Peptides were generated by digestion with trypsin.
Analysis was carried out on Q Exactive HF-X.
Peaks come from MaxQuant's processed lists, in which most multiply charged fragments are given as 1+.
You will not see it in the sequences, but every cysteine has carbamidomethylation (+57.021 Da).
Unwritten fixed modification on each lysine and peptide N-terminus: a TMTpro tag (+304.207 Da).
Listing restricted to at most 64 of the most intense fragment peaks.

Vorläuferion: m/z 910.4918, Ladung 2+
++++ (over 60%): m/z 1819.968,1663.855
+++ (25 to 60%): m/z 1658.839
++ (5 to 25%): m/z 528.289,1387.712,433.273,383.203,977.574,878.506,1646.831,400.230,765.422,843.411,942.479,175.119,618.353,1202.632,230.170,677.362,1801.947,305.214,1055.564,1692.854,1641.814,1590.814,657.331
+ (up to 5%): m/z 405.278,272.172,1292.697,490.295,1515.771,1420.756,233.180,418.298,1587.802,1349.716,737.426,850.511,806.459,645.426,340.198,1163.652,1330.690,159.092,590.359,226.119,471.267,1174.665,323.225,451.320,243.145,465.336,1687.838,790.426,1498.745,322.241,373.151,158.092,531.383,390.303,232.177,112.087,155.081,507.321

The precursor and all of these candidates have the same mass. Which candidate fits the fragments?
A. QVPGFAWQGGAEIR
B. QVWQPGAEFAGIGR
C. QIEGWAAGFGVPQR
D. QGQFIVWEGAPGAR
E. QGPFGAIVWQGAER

Answer D: QGQFIVWEGAPGAR. Per candidate, the matched b and y ions number 3 for A, 3 for B, 5 for C, 21 for D and 5 for E.

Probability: 99%
Explained peaks: 1819.97 (precursor), 528.29 (y6), 1387.71 (y13), 433.27 (b1), 383.20 (y4-17), 977.57 (b6), 878.51 (b5), 400.23 (y4), 765.42 (b4), 843.41 (y8), 942.48 (y9), 175.12 (y1), 618.35 (b3), 1202.63 (y11), 305.21 (cleaved tag), 1055.56 (y10), 657.33 (y7), 405.28 (a1), 1292.70 (b8), 490.30 (b2), 1420.76 (b10), 1349.72 (b9), 737.43 (a4), 850.51 (a5), 1163.65 (b7), 1330.69 (y12), 159.09 (imm. W), 590.36 (a3), 226.12 (internal GAP), 471.27 (y5), 373.15 (internal WEG), 158.09 (y1-17), 112.09 (imm. R-17)